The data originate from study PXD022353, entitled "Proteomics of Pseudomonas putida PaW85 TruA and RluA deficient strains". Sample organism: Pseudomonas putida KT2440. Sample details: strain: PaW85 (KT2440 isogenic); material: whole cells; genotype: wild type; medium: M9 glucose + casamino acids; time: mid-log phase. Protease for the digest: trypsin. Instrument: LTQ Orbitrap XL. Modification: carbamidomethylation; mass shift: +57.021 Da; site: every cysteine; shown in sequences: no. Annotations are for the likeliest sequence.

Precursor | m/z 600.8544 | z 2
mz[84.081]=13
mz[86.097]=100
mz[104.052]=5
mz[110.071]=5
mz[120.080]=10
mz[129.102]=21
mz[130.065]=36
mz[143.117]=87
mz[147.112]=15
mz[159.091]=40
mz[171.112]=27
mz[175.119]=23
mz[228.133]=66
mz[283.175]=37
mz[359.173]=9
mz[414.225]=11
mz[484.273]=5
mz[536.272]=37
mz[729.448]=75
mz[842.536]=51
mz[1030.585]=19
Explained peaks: {"147.112": "y1+", "729.448": "y7+", "842.536": "y8+", "1030.585": "y10+", "171.112": "b2+", "228.133": "b3+", "359.173": "b4+", "129.102": "y1-H2O+", "143.117": "a2+", "84.081": "immonium K-NH3", "86.097": "immonium L/I", "104.052": "immonium M"}
Top candidate: GLGMLGAIELVK
Confidence: 90%
Modified residues: none | Formula: C54H97N13O15S | Calculated monoisotopic mass: 1199.6948 Da | Error: -0.4 ppm | Matched intensity: 70% | Cleavages seen: 5 of 11 | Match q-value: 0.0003 | Measured neutral mass: 1199.694 Da | Residues whose order the peaks leave open: G1-L2, G6-V11